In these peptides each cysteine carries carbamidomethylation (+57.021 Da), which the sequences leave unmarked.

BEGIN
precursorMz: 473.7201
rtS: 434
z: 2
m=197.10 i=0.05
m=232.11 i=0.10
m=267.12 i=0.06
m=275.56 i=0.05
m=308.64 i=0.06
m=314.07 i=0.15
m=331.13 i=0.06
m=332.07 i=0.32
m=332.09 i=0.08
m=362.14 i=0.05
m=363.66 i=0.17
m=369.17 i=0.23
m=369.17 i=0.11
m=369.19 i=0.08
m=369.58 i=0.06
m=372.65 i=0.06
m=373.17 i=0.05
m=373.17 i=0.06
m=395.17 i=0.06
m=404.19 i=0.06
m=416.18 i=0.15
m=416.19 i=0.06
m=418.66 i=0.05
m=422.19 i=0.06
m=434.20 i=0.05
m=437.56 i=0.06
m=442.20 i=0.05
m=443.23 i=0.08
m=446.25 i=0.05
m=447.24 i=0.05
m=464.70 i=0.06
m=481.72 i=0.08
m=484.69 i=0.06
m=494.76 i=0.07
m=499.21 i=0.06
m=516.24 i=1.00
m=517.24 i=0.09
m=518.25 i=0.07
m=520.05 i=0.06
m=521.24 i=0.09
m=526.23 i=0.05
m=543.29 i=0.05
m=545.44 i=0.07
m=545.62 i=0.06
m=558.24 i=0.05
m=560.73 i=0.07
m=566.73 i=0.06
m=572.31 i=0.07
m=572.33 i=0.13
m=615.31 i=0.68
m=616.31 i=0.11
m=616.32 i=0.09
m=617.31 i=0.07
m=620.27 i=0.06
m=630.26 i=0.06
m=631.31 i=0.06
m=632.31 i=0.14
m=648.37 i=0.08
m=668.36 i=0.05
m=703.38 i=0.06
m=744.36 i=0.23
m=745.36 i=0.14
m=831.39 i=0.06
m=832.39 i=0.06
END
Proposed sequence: DSEVFHGR (prob. 99%)
PTMs: none
Elemental formula: C40H59N13O14
Mass error: -5.1 ppm
Explained intensity: 51%
Backbone bonds with an ion: 6 of 7
Protein: Chloroplast light-harvesting complex II protein (Lhcbm10, A8HPH1)
Precursor neutral mass: 945.426 Da
Order not shown by the fragments: G7-R8
Annotated peaks: 232.11: y2 | 369.17: y3 | 516.24: y4 | 615.31: y5 | 744.36: y6 | 831.39: y7 | 416.18: y7++ | 332.07: b3 | 499.21: y4-NH3 | 363.66: y6-H2O++ | 314.07: b3-H2O | 517.24: y4 iso1 | 616.31: y5 iso1 | 745.36: y6 iso1

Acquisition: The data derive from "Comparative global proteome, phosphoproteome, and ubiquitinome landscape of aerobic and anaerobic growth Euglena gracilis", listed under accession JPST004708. Organism of origin: Euglena gracilis. Guanidine lysis, reduction/alkylation, methanol/chloroform precipitation, Trypsin/Lys-C digestion; K-epsilon-GG peptide immunoaffinity enrichment; nanoElute 2 LC with timsTOF HT, 60 min DDA, FragPipe search. Experimental condition: strain: NIES-48; material: cells; treatment: aerobic; medium: nitrogen-free modified Cramer-Myers medium pH 3.5; extract: K-epsilon-GG ubiquitin remnant peptide enrichment; method: timsTOF HT, 60 min gradient, DDA. The proteins were cleaved with trypsin. Fragments were measured at unit resolution, so match them within 0.5 m/z.